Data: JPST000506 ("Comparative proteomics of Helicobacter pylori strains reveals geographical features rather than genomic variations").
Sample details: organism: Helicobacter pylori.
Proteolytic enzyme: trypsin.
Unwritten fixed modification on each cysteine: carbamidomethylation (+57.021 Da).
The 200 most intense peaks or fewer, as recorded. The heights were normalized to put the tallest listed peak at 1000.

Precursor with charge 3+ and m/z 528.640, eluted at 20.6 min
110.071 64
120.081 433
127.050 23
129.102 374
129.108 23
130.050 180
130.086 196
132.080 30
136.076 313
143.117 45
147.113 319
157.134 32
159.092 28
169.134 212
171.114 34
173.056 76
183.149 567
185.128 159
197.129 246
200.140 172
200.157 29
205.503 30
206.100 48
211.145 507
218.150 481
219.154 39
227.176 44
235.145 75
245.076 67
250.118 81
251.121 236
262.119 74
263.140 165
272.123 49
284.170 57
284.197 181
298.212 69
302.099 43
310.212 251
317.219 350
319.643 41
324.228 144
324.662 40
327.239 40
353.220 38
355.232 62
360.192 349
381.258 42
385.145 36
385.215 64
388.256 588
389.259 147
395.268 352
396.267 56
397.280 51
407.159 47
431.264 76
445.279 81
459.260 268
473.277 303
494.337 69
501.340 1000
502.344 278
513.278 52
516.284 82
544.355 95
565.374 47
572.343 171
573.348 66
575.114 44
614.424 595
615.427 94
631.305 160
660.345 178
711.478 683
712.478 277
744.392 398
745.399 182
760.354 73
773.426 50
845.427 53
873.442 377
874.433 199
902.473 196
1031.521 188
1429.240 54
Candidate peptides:
1. LPVYVGDEPLLAVAK, 99%
Modified residues: none | Matched intensity: 82% | Bond coverage: 12 of 14 | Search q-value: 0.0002 | Protein match: Cell shape-determining protein MreB (mreB, A0A2A6WC03) | Location: 314-328 | Species: Helicobacter pylori | Neutral mass: 1582.898 Da
Fragment annotation:
y1 147.113
y2 218.150
y3 317.219
y4 388.256
y5 501.340
y6 614.424
y7 711.478
b2 211.145
b3 310.212
b4 473.277
b5 572.343
b7 744.392
b8 873.442
y1-H2O 129.102
y1-NH3 130.086
y2-H2O 200.140
a2 183.149
a4 445.279
a5 544.355
internal AV-CO 143.117
internal LA-CO 157.134
internal PV-CO 169.134
internal AV 171.114
internal GD 173.056
internal LA 185.128
internal PV 197.129
internal LL 227.176
internal VY-CO 235.145
internal DE 245.076
internal VY 263.140
internal VGD 272.123
internal LAV 284.197
internal LLA 298.212
internal GDE 302.099
internal PLL 324.228
internal LAVA 355.232
internal PVY 360.192
internal PLLA 395.268
internal LLAV 397.280
internal PVYV 459.260
internal PLLAV 494.337
internal PVYVG 516.284
internal PLLAVA 565.374
internal PVYVGD 631.305
Y immonium 136.076
y2 M+1 219.154
y4 M+1 389.259
internal PLLA M+1 396.267
y5 M+1 502.344
b5 M+1 573.348
y6 M+1 615.427
y7 M+1 712.478
b7 M+1 745.399
b8 M+1 874.433